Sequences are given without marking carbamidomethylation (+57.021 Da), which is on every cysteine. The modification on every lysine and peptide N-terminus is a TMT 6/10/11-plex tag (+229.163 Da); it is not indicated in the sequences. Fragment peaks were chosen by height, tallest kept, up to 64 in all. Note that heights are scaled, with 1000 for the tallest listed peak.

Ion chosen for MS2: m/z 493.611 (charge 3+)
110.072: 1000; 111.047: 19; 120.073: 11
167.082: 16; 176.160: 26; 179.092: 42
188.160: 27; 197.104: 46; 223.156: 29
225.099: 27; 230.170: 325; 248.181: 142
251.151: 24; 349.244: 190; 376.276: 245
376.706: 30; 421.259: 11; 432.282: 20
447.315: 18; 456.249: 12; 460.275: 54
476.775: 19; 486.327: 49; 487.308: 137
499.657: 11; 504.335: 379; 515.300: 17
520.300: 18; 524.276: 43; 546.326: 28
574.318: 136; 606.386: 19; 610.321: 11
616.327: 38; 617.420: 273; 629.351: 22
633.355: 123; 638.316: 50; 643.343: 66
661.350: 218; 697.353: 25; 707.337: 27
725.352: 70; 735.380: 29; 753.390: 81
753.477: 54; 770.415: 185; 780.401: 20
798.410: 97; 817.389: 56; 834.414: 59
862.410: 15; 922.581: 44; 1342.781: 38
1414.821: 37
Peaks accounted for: 110.072 is immonium H | 197.104 is int SH-28 | 223.156 is int HL-28 | 225.099 is int SH | 230.170 is intact tag | 251.151 is int HL | 349.244 is a1 | 376.276 is y1 | 421.259 is y5^2 | 460.275 is b2-64 | 486.327 is y2-18 | 487.308 is y2-17 | 504.335 is y2 | 524.276 is b2 | 574.318 is b3-64 | 610.321 is a3 | 617.420 is y3 | 638.316 is b3 | 661.350 is b4-64 | 697.353 is a4 | 707.337 is b4-18 | 725.352 is b4 | 798.410 is b5-64 | 834.414 is a5 | 862.410 is b5
What it could be:
- FM[+15.9949]NSHLQK [confident]
PTMs: oxidation on M2 | Monoisotopic mass: 1477.8117 Da | Intensity explained: 74% | Cleavages seen: 6 of 7 | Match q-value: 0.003 | Protein match: Probable ATP-dependent RNA helicase DDX6 (DDX6, P26196) | Location: 287-294 | Protein's organism: Homo sapiens | Precursor neutral mass: 1477.811 Da | Residues whose order the peaks leave open: F1-M2

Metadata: Sample source (organism): Homo sapiens. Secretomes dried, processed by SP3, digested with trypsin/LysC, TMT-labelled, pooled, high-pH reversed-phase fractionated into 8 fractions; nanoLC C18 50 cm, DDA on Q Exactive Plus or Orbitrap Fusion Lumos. Experimental condition: material: secretome (cell culture supernatant). Protease used: trypsin.